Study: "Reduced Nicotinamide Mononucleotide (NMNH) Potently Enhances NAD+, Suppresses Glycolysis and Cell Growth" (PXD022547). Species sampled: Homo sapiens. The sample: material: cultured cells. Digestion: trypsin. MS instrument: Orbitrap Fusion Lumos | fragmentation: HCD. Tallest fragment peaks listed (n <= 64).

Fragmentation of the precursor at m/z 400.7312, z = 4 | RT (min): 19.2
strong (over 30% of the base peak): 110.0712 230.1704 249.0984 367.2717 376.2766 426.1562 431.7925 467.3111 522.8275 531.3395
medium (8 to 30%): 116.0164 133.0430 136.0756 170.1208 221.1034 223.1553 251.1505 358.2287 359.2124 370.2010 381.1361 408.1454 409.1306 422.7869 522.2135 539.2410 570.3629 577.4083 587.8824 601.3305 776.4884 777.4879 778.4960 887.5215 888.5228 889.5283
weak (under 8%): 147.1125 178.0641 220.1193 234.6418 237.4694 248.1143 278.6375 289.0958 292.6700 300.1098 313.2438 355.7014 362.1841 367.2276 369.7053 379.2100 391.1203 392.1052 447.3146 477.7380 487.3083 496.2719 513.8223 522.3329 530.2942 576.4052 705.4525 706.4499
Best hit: C(cam)QHLQAEK(tmt)K(tmt) (prob. 99%)
Molecular formula: C63[13C]8H120N18[15N]2O19S
Monoisotopic mass: 1598.8968 Da
Matched intensity: 63%
Bond coverage: 7 of 8
From protein: Myosin-9 (MYH9, P35579)
Location: 931-939
Taxon: Homo sapiens
Observed mass: 1598.896 Da
Order not shown by the fragments: C1-Q2
Ion assignments:
| m/z | ion |
|---|---|
| 110.07 | imm. H |
| 133.04 | a1 |
| 223.16 | internal-HL-CO |
| 230.17 | intact tag |
| 251.15 | internal-HL |
| 289.10 | b2 |
| 367.27 | y2++ |
| 376.28 | y1 |
| 379.21 | internal-QHL |
| 408.15 | b3-H2O |
| 409.13 | b3-NH3 |
| 422.79 | y3-H2O++ |
| 426.16 | b3 |
| 431.79 | y3++ |
| 467.31 | y4++ |
| 487.31 | internal-EK(tmt) |
| 522.21 | b4-NH3 |
| 522.33 | y5-H2O++ |
| 522.83 | y5-NH3++ |
| 531.34 | y5++ |
| 539.24 | b4 |
| 587.88 | y6++ |